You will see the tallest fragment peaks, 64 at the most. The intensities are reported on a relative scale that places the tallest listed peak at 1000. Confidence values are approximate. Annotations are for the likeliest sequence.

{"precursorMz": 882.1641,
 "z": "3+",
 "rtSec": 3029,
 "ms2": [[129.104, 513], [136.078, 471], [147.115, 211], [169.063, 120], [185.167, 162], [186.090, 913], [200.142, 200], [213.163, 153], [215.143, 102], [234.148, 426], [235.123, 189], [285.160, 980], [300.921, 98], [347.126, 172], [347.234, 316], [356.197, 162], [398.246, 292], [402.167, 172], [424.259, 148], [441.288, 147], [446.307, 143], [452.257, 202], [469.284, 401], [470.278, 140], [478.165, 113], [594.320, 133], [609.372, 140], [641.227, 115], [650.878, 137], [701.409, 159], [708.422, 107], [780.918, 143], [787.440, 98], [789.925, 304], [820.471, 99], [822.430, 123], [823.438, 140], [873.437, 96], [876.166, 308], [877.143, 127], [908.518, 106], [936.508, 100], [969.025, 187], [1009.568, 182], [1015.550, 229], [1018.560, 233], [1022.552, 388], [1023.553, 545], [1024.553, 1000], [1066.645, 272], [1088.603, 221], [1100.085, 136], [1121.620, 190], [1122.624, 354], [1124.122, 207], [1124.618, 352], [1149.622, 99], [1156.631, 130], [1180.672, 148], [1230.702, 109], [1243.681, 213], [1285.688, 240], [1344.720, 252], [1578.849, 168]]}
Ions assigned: 147.12 y1 +K | 234.15 y2 +S | 347.23 y3 +L | 446.31 y4 +V | 609.37 y5 +Y | 908.52 y8 +AEV | 1009.57 y9 +T | 1156.63 y10 +F | 1243.68 y11 +S | 1344.72 y12 +T | 1578.85 y14 +PH | 789.93 y14^2+ | 1024.55 y19^2+ | 1088.60 y20^2+ +K | 1124.12 y21^2+ +A | 1180.67 y22^2+ +L | 787.44 y22^3+ | 820.47 y23^3+ +V | 186.09 b2 +GQ | 285.16 b3 +V | 398.25 b4 +L | 469.28 b5 +A | 1066.65 b11 | 650.88 b13^2+ +PH | 701.41 b14^2+ +T | 969.03 b19^2+ | 1018.56 b20^2+ +V | 1100.09 b21^2+ +Y | 1149.62 b22^2+ +V | 129.10 y1-H2O | 215.14 y4-NH3^2+ | 780.92 y14-H2O^2+ | 1015.55 y19-H2O^2+ | 169.06 b2-NH3 | 452.26 b5-NH3 | 441.29 a5 | 876.17 parent-H2O^3+ | 185.17 int. VL-CO | 200.14 int. AK | 213.16 int. VL | 235.12 int. PH | 136.08 immonium Y | 1124.62 y21^2+ isotope
Best match: GQVLAKPGTITPHTSFTAEVYVLSK - 99%
Modifications: none | Theoretical neutral mass: 2643.4272 Da | Mass error: +16.3 ppm | Share of listed intensity explained: 75% | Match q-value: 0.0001 | Protein match: Elongation factor Tu (tuf, A0A1D2KGU1) | Residues: 290-314 | Taxon: Brochothrix thermosphacta | Neutral mass: 2643.470 Da | Order taken from the database: G1-Q2, P7-T11, P12-H13, A18-E19
Likely also present: SGSDMYVSLDIGTSTTK, 2+, precursor 881.42. Ions: 347.13 b4 | 478.17 b5 | 594.32 y6 | 822.43 y8 | 1022.55 y10 | 1121.62 y11

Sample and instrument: Enzymatic digestion was performed using trypsin. Tandem mass spectra were obtained on Q Exactive HF-X by means of HCD fragmentation.